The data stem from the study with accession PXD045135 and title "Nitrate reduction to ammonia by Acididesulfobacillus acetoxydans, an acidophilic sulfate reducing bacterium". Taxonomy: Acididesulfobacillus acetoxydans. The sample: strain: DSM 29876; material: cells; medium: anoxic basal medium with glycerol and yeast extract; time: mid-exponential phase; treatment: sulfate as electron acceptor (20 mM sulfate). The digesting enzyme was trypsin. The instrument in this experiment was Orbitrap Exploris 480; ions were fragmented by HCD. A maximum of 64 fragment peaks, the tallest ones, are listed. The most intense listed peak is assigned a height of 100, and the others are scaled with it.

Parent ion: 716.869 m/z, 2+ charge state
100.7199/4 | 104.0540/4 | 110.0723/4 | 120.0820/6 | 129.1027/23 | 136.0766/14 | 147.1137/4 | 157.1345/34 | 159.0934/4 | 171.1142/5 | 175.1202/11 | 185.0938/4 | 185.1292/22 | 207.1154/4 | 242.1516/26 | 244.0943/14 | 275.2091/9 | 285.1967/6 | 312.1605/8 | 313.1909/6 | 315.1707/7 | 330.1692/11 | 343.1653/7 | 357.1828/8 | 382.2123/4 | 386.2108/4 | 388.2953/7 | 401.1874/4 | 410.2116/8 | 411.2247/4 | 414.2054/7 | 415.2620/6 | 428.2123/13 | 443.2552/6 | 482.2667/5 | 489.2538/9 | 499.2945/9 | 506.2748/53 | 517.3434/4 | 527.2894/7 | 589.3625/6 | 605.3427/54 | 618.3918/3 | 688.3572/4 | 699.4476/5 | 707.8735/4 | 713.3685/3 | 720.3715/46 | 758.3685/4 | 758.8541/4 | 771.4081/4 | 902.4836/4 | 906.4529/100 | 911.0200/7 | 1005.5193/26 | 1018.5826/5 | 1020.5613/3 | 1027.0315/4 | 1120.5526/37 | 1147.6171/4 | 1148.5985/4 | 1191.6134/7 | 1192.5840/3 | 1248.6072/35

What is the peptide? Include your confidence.
1) ALGADVWDVPAYR: secure

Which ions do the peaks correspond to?
136.0766 imm(Y); 157.1345 a2; 159.0934 imm(W); 171.1142 int LG; 175.1202 y1; 185.1292 b2; 242.1516 b3; 244.0943 int GAD; 313.1909 b4; 343.1653 int GADV; 401.1874 int DVW; 410.2116 b5-18; 428.2123 b5; 489.2538 y4-17; 506.2748 y4; 527.2894 b6; 605.3427 y5; 713.3685 b7; 720.3715 y6; 906.4529 y7; 1005.5193 y8; 1120.5526 y9; 1248.6072 y11

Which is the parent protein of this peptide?
uroporphyrinogen-III C-methyltransferase (DEACI_2418, A0A8S0X5L2), residues 402 to 414.

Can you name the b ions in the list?
b2, b3, b4, b5, b6 and b7.